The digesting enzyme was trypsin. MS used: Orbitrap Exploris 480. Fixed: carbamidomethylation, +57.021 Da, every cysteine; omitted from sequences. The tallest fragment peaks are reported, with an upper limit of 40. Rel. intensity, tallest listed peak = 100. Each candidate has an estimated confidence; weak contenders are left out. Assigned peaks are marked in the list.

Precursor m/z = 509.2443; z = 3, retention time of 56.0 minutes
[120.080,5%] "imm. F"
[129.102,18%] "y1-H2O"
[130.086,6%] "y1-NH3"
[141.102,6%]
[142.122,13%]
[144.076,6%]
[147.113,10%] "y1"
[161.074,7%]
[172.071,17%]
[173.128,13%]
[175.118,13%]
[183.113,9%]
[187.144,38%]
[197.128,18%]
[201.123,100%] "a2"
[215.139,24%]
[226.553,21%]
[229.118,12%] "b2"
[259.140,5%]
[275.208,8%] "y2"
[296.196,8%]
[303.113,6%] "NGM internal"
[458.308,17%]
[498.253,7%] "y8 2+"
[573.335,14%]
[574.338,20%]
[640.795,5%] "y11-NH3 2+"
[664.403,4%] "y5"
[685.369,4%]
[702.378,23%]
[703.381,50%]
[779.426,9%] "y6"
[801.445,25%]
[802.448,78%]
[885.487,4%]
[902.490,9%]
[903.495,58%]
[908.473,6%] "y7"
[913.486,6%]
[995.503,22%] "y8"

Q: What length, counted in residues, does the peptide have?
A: A total of 13 residues.

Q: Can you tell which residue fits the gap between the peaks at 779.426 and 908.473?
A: Taking the difference yields 129.047, in agreement with glutamate (E), residue mass 129.043.

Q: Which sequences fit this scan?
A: DLNGMSEDEFLKK
Estimated probability: 99%

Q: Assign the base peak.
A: Assignment for m/z 201.123: a2, i.e. the first 2 residues (DL), charge 1+, minus CO.

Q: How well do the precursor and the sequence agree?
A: A theoretical m/z of 509.2449 puts the error at -1.3 ppm.

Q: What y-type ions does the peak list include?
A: y1, y2, y5, y6, y7 and y8.